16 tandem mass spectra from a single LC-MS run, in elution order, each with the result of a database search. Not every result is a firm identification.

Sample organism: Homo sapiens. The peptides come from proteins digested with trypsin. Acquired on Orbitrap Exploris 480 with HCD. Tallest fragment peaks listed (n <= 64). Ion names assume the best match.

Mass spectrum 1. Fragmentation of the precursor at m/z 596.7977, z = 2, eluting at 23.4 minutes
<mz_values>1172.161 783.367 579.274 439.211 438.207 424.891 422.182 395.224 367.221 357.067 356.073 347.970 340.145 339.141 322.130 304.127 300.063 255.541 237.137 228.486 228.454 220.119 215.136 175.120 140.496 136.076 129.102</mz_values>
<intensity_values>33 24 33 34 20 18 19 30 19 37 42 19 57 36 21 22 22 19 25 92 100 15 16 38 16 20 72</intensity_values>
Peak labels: none made
Ranked matches: no peptide assigned

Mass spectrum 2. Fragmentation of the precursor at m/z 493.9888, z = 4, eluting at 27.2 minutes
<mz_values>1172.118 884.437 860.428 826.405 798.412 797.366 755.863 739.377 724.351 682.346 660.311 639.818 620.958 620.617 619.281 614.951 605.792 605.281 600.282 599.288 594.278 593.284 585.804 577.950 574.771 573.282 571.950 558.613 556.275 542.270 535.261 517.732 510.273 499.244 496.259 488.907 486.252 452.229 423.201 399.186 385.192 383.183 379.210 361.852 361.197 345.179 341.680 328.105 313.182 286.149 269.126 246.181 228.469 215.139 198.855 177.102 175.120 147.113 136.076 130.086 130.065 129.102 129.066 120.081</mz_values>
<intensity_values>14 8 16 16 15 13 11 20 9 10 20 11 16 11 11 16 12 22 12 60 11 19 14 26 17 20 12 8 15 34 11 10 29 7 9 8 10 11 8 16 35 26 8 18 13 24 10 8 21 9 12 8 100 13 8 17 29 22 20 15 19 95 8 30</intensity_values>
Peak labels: 175.120 y1 +R | 345.179 y5++ | 452.229 y7++ +VD | 383.183 y9+++ +PM(+15.99) | 620.617 y16+++ | 682.346 b6 | 341.680 b6++ | 739.377 b7 +G | 826.405 b8 +S | 600.282 b16+++ | 313.182 y5-CH4SO++ | 215.139 a2 | 798.412 a8
Ranked matches: {"IERPGEGSPM(+15.99)VDNPM(+15.99)RR": 0.90}
Probable co-eluting peptide: GFSRPDHLSCHVK (3+), giving 147.113 y1 | 246.181 y2 | 486.252 y4 | 573.282 y5 | 660.311 b6 | 797.366 b7

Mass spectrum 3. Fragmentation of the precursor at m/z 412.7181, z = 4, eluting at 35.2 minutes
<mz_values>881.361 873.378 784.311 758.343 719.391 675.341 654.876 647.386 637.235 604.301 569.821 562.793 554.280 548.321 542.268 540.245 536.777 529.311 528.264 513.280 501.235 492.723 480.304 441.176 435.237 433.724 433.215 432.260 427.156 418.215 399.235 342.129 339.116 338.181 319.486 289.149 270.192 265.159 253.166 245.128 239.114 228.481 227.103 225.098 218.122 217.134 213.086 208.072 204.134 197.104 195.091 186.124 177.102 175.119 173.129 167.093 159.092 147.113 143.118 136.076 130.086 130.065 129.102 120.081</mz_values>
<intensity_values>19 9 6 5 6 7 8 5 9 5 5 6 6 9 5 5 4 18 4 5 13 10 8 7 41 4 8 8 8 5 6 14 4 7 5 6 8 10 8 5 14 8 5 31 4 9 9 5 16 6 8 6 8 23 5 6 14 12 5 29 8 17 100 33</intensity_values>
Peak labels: 175.119 y1 +R | 338.181 y2 +Y | 435.237 y3 +P | 218.122 y3++ | 548.321 y4 +L | 647.386 y5 +V | 501.235 b8++ | 418.215 y3-NH3 | 227.103 b2-NH3 | 492.723 b8-NH3++ | 542.268 b9-NH3++ | 120.081 F immonium | 136.076 Y immonium
Ranked matches: {"KDSEKEFHVLPYR": 0.90}

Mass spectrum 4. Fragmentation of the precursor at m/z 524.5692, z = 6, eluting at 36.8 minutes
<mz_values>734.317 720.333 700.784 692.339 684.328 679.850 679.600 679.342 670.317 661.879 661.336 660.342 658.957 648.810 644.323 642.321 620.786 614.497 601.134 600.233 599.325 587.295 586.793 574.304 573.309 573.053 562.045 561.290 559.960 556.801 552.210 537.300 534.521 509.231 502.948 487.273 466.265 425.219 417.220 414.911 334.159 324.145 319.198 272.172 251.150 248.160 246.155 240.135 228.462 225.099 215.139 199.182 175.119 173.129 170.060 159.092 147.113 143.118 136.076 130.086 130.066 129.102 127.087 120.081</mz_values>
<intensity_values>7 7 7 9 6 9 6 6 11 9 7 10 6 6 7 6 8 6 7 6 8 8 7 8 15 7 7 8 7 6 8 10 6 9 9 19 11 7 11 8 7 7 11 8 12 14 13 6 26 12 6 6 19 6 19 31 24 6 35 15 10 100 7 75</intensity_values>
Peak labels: none made
Ranked matches: no confident match

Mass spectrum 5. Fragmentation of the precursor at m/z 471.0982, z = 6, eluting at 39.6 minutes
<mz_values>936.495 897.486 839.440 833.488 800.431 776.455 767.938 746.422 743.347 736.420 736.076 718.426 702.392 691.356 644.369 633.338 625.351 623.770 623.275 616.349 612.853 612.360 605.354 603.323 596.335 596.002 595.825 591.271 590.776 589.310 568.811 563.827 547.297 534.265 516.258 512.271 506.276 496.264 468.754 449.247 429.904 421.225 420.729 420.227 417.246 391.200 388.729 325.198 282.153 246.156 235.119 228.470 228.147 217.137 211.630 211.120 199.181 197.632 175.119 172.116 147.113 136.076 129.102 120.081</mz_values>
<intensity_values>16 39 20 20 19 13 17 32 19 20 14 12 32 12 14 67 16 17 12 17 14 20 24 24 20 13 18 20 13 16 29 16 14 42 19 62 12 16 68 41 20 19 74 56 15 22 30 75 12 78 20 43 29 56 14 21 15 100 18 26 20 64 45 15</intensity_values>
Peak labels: 175.119 y1 +R | 420.729 y7++ | 547.297 y10++ +GPV | 595.825 y11++ +P | 429.904 y12+++ +P | 736.076 y20+++ | 228.147 b2 +AR | 325.198 b3 +P | 211.630 b4++ +P | 616.349 b6 +PP | 767.938 b14++ | 596.002 b17+++ +PPG | 776.455 y7-CH4SO | 388.729 y7-CH4SO++ | 563.827 y11-CH4SO++ | 211.120 b2-NH3 | 702.392 b13-NH3++ | 596.335 b17+++ iso1
Ranked matches: {"ARPPPPSTLLRPHNPPGPVPM(+15.99)APRPR": 0.90}

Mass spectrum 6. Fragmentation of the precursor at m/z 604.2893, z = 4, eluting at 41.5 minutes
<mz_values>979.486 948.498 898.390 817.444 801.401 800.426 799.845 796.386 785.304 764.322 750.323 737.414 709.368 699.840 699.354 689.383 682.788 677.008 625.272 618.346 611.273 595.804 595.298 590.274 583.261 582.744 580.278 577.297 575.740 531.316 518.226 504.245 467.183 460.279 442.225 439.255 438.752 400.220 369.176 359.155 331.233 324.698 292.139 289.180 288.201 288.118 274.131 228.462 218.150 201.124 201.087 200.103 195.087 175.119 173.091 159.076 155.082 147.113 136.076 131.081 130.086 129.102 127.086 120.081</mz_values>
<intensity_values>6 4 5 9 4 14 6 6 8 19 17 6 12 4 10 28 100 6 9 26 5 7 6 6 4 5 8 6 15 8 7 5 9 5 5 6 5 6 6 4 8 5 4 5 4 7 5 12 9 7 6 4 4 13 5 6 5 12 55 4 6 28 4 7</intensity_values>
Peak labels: none made
Ranked matches: no reliable match

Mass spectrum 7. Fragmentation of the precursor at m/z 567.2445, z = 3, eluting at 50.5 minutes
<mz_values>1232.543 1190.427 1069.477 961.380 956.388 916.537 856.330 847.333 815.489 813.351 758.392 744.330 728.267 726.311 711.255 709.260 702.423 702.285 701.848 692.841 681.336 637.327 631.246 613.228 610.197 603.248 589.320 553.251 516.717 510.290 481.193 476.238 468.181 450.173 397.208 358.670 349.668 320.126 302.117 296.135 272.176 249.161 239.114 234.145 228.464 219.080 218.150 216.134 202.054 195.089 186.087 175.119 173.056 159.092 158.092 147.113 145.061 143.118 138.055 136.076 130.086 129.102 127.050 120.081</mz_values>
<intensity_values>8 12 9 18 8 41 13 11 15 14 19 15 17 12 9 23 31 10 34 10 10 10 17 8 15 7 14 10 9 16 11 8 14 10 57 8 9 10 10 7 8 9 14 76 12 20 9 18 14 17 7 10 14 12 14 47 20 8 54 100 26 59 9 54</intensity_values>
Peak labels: none made
Ranked matches: not identified
Part of the spectrum fits: AM(+15.99)TILLEEAK (2+), giving 147.113 y1 | 218.150 y2 | 219.080 b2 | 320.126 b3 | 476.238 y4 | 589.320 y5 | 815.489 y7 | 916.537 y8

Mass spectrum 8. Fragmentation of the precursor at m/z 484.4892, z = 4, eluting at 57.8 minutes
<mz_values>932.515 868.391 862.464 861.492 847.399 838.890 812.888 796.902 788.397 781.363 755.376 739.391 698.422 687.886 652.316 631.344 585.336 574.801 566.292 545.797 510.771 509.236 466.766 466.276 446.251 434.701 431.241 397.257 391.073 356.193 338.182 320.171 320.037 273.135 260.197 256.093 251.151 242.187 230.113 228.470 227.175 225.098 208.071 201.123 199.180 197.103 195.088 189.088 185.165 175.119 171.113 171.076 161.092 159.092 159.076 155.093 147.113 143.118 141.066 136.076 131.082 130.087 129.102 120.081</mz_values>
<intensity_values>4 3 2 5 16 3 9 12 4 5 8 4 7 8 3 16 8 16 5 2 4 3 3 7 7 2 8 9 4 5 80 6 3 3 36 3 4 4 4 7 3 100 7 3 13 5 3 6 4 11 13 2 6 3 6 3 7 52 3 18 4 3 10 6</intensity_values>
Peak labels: none made
Ranked matches: not identified

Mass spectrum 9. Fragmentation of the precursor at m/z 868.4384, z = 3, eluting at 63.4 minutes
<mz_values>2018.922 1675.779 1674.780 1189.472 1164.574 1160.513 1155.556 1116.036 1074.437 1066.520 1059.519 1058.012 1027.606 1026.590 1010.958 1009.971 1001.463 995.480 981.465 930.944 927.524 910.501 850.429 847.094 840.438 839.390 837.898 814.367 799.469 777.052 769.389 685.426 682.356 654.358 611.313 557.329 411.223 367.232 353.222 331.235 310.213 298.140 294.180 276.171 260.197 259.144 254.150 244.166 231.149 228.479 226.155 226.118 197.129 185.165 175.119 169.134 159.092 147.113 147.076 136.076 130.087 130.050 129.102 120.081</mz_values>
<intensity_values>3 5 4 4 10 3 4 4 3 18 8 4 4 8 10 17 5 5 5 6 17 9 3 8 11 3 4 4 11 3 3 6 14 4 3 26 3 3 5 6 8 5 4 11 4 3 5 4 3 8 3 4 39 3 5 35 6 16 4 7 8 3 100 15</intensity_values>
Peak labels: none made
Ranked matches: unidentified

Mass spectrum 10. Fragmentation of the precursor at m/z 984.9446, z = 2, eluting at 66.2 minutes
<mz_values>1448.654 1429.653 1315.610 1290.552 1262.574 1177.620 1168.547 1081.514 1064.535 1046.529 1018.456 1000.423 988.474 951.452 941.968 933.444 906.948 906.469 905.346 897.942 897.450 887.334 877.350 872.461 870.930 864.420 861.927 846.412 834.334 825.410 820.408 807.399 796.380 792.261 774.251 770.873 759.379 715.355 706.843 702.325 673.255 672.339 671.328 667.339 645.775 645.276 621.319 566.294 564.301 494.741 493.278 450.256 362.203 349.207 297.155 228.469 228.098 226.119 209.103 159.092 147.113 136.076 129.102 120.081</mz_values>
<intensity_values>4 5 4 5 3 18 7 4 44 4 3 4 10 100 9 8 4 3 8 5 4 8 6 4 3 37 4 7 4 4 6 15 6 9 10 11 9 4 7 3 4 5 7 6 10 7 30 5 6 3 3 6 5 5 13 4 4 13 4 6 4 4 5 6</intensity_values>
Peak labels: none made
Ranked matches: not identified

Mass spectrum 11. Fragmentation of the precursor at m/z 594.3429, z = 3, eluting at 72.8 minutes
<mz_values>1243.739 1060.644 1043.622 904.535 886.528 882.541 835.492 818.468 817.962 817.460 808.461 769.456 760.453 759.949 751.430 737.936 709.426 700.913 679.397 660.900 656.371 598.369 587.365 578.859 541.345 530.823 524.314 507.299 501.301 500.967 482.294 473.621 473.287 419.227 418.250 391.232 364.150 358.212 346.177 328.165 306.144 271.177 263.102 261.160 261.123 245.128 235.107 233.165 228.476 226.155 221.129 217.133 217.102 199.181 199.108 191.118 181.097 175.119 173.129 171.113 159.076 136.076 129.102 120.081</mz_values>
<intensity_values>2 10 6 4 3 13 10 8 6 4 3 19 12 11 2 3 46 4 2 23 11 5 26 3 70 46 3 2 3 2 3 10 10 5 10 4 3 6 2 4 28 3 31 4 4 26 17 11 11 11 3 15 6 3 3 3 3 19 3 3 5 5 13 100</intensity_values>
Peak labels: none made
Ranked matches: no confident match

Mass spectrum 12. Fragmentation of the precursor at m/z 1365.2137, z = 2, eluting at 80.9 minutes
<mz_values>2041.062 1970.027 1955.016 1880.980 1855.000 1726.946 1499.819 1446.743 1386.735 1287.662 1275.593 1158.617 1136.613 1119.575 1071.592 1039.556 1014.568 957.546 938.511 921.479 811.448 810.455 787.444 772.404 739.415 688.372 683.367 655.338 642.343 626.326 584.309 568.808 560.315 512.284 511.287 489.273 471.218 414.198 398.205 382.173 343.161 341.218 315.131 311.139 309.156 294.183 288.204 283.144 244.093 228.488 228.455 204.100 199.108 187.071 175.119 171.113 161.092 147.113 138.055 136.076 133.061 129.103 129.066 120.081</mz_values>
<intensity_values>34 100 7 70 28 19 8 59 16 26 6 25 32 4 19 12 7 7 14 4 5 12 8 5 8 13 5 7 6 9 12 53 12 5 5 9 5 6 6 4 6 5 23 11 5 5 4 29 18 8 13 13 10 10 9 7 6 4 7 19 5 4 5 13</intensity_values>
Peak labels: none made
Ranked matches: unassigned

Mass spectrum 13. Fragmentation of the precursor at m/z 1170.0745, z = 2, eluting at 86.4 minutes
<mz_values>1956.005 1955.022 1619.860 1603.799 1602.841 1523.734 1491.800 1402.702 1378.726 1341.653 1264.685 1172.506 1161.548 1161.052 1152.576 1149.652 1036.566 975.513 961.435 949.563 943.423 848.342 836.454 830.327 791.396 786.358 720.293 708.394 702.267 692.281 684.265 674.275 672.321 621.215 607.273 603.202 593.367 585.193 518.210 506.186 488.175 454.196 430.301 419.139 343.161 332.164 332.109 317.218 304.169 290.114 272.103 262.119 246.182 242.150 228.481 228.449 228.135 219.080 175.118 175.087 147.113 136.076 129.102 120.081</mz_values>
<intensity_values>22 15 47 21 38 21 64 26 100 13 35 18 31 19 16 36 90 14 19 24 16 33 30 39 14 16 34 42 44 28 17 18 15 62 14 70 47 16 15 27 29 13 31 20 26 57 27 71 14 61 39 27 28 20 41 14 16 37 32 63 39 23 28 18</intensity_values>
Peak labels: none made
Ranked matches: unassigned

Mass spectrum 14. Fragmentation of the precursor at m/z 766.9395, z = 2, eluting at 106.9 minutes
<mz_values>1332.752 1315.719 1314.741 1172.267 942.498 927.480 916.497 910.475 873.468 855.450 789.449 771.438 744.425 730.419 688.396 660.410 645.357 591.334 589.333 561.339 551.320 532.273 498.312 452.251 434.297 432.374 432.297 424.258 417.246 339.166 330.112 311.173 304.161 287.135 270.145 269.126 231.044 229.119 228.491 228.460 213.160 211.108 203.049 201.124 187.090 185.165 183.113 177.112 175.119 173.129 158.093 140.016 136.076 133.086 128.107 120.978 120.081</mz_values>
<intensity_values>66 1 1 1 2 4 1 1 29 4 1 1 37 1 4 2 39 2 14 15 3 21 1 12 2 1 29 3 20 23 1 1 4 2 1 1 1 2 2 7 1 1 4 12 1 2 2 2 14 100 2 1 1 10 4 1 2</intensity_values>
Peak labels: none made
Ranked matches: not identified

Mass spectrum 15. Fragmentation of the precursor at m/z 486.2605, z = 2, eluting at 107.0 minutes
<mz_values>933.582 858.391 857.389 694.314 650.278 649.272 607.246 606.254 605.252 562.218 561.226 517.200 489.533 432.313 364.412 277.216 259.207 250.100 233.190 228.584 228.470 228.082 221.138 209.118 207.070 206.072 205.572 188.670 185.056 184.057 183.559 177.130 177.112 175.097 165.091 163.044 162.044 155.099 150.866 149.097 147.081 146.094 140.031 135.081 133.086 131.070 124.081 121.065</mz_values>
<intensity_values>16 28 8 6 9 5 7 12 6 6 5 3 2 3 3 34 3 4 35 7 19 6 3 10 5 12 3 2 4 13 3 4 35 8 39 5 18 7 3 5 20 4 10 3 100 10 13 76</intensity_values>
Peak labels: none made
Ranked matches: unknown

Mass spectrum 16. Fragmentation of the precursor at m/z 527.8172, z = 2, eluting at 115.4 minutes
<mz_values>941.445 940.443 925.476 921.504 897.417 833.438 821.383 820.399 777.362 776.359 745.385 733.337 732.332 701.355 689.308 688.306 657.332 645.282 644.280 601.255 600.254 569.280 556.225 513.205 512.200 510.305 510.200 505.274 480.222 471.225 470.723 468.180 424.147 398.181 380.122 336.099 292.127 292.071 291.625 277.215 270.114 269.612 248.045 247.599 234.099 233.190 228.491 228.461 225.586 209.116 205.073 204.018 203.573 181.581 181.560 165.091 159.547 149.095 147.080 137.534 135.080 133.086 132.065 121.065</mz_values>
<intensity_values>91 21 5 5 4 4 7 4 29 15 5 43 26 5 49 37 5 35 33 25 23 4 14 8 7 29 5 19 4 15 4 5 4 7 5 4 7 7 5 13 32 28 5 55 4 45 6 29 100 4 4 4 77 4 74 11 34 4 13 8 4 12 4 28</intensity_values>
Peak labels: none made
Ranked matches: unassigned